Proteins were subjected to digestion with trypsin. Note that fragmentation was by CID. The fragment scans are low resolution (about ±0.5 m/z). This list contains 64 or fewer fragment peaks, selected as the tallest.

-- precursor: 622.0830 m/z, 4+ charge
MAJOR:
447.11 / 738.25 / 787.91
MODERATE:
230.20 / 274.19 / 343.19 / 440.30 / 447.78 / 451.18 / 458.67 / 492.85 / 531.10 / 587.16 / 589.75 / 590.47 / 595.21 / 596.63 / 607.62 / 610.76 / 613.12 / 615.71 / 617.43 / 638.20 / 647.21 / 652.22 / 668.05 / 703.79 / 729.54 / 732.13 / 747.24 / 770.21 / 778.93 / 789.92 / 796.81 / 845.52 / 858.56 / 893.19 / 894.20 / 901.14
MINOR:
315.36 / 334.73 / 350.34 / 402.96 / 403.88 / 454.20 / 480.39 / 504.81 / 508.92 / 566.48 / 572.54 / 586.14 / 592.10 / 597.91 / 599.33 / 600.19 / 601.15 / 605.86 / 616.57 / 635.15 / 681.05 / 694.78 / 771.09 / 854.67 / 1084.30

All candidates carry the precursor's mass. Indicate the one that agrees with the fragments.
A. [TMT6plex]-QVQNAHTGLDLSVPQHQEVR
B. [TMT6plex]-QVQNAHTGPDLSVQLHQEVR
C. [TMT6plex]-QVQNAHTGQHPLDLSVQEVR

The answer is [TMT6plex]-QVQNAHTGLDLSVPQHQEVR, option A. Matches among the b and y ions: 24 for A, 19 for B and 19 for C.

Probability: 0.99
Explained peaks: 274.19 y2; 402.96 y3; 447.11 y7++; 454.20 b6++; 504.81 b7++; 531.10 y4; 589.75 b9++; 596.63 y10++; 617.43 p-H2O++++; 638.20 b10-H2O++; 647.21 b10++; 668.05 y5; 703.79 b11++; 738.25 b18+++ or b12-H2O++; 747.24 b12++; 770.21 b5; 771.09 b5 isotope; 787.91 b13-H2O++; 789.92 y14++; 796.81 b13++; 845.52 b14++; 858.56 y15++; 893.19 y7; 894.20 y7 isotope